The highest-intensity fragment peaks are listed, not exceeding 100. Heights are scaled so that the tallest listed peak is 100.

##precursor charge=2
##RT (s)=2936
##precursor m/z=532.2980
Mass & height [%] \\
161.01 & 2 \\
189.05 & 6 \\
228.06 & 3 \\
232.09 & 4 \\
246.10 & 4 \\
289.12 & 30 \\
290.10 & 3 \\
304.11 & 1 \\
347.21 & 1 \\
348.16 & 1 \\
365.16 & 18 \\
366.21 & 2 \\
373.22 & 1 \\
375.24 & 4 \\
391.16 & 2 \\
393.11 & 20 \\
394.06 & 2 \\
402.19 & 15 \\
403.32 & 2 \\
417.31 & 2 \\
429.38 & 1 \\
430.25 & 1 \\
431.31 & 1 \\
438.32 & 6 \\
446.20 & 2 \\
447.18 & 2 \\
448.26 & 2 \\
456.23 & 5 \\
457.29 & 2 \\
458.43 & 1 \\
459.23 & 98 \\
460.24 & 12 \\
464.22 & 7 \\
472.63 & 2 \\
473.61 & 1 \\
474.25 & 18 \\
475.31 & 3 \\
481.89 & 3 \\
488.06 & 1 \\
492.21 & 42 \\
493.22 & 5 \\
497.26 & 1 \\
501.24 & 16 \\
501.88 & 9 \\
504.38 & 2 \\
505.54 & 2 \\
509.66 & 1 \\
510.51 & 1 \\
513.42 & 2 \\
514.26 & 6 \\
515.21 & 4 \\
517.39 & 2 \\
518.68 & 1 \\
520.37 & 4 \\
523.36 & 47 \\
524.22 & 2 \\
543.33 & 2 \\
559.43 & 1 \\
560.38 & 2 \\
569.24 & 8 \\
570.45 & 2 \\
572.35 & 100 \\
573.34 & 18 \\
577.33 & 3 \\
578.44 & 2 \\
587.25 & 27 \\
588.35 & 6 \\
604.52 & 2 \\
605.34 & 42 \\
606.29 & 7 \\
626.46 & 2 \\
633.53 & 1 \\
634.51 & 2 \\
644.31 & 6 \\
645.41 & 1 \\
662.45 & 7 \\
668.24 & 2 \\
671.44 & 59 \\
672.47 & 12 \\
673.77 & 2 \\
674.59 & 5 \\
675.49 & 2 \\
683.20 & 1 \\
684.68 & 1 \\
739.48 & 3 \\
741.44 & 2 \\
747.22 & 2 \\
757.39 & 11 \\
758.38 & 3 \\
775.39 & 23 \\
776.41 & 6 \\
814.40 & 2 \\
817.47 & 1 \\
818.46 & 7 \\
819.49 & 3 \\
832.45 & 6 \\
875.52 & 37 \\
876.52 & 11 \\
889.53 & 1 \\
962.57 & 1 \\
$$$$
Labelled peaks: 232.09 -> y2 +GR, 289.12 -> y3 +G, 402.19 -> y4 +L, 459.23 -> y5 +G, 572.35 -> y6 +L, 671.44 -> y7 +V, 818.46 -> y8 +F, 875.52 -> y9 +G, 438.32 -> y9++, 481.89 -> y10++ +S, 189.05 -> b2 +TS, 246.10 -> b3 +G, 393.11 -> b4 +F, 492.21 -> b5 +V, 605.34 -> b6 +L, 662.45 -> b7 +G, 775.39 -> b8 +L, 832.45 -> b9 +G, 228.06 -> b3-H2O, 375.24 -> b4-H2O, 474.25 -> b5-H2O, 587.25 -> b6-H2O, 644.31 -> b7-H2O, 757.39 -> b8-H2O, 814.40 -> b9-H2O, 365.16 -> a4, 464.22 -> a5, 577.33 -> a6, 523.36 -> p-H2O++, 394.06 -> b4 M+1, 403.32 -> y4 M+1, 460.24 -> y5 M+1, 475.31 -> b5-H2O M+1, 493.22 -> b5 M+1, 573.34 -> y6 M+1, 588.35 -> b6-H2O M+1, 606.29 -> b6 M+1, 645.41 -> b7-H2O M+1, 672.47 -> y7 M+1, 758.38 -> b8-H2O M+1, 776.41 -> b8 M+1, 819.49 -> y8 M+1, 876.52 -> y9 M+1
Proposed sequence: TSGFVLGLGGR
Estimated confidence: 99%
Molecular formula: C47H78N14O14; Share of listed intensity explained: 84%; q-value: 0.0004; Measured neutral mass: 1062.581 Da; Residues the ladder does not order: G10-R11

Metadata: Metaproteomics of a methanogenic limonene-degrading enrichment culture containing Methanosaeta and the Omnitrophica (OP3) epibiont Candidatus Velamenicoccus archaeovorus, to study its predatory metabolism. Two replicate cultures were split by differential centrifugation into three cell fractions (10kS cells, 100S aggregates, 100S cells), each separated by SDS-PAGE into 10 gel slices. Conditions of this sample: run type: fraction series; organism: Methanosaeta and Candidatus Velamenicoccus archaeovorus (enrichment culture); material: cells; medium: methanogenic medium with limonene as carbon source; fraction: gel slice 01. Proteolytic enzyme: trypsin. Spectra were acquired by CID fragmentation; the instrument was LTQ Orbitrap Velos. Fragment m/z values are accurate only to about 0.5.